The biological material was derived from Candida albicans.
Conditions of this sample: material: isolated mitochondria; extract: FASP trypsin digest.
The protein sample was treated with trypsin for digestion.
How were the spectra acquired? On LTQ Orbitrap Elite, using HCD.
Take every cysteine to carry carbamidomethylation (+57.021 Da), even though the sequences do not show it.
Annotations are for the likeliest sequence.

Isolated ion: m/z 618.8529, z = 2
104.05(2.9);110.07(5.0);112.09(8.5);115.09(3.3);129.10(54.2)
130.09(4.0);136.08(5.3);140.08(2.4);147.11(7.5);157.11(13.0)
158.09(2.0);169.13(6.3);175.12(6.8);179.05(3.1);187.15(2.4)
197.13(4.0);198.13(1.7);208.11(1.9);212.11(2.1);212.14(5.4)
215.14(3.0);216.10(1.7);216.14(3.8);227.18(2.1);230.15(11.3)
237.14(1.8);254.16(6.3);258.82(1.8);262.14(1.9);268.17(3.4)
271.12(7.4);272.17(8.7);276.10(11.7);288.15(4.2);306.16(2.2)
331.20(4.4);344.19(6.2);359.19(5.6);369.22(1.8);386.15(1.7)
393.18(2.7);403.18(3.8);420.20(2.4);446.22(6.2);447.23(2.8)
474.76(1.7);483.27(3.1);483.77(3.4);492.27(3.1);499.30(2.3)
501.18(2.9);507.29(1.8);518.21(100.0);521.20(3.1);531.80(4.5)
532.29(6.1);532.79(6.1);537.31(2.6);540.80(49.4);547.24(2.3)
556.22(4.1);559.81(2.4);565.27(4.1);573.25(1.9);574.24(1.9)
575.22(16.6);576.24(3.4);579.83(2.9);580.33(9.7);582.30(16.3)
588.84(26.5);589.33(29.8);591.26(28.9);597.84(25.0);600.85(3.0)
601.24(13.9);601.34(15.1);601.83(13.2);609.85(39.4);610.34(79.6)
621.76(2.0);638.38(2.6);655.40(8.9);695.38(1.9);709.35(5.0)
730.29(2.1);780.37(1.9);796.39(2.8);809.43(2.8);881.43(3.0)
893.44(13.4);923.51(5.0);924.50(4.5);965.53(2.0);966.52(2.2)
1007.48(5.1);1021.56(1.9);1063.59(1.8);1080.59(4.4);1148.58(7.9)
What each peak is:
- y1+, 175.12
- y2+, 272.17
- y5+, 655.40
- y9++, 492.27
- y10+, 1080.59
- y10++, 540.80
- b2+, 254.16
- b6+, 582.30
- b7+, 695.38
- b8+, 809.43
- b9+, 965.53
- b9++, 483.27
- b10++, 531.80
- y1-H2O+, 157.11
- y1-NH3+, 158.09
- y5-NH3+, 638.38
- y9-NH3+, 966.52
- y10-NH3++, 532.29
- b2-NH3+, 237.14
- b6-NH3+, 565.27
- b9-NH3++, 474.76
- prec-H2O++, 609.85
- prec-NH3++, 610.34
- PGG internal, 212.11
- immonium R-NH3, 112.09
- b9++ isotope, 483.77
- y10-NH3++ isotope, 532.79
Rank 1: RPGGVDLNRPR
Confidence in the match: secure
Competing matches: none
Modified residues: none
Theoretical neutral mass: 1235.6847 Da
Error: +5.3 ppm
Matched intensity: 34%
Bond coverage: 7 of 10
Protein match: Rab family GTPase (YPT52, A0A1D8PFT9)
Position in protein: 201-211
Measured neutral mass: 1235.691 Da
Order not shown by the fragments: G3-D6
Another precursor seems to contribute: TKNPSGDGGYLK, 2+, precursor 618.82. Ions: y1+ 147.11, b2+ 230.15, b3+ 344.19, y5+ 537.31, y8+ 796.39, y9+ 893.44, y10+ 1007.48